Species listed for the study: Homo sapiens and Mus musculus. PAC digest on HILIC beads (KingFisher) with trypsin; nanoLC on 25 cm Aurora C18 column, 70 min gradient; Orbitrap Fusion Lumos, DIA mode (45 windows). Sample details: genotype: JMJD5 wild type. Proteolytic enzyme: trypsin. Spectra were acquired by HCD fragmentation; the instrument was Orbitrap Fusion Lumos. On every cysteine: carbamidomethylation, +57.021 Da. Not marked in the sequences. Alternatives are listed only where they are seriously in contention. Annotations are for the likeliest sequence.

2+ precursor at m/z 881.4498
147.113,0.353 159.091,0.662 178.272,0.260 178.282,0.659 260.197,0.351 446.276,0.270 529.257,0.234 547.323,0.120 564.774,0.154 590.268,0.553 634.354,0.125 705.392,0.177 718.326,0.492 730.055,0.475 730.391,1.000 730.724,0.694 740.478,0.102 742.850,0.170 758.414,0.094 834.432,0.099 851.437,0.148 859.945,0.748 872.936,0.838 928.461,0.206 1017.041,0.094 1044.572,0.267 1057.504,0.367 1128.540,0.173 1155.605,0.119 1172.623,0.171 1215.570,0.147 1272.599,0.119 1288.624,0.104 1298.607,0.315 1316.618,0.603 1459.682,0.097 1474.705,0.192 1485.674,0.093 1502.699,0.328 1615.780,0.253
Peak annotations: 872.936 = p-NH3++; 159.091 = immonium W; 1316.618 = b11; 590.268 = b4; 718.326 = b5; 1057.504 = b8; 147.113 = y1; 260.197 = y2; 1502.699 = b12; 1298.607 = b11-H2O; 446.276 = y3; 1044.572 = y9; 1615.780 = b13; 529.257 = b8++; 928.461 = b7; 1474.705 = a12; 705.392 = y6; 1128.540 = b9; 1172.623 = y10; 742.850 = b12-H2O++; 564.774 = b9++; 1215.570 = b10; 634.354 = y5; 547.323 = y4; 1155.605 = y10-NH3; 1288.624 = a11; 834.432 = y7; 1485.674 = b12-NH3
Leading candidate: [+43.0058]-QRFDQPLEASTWLK [leaning]
Precursor neutral mass: 1760.885 Da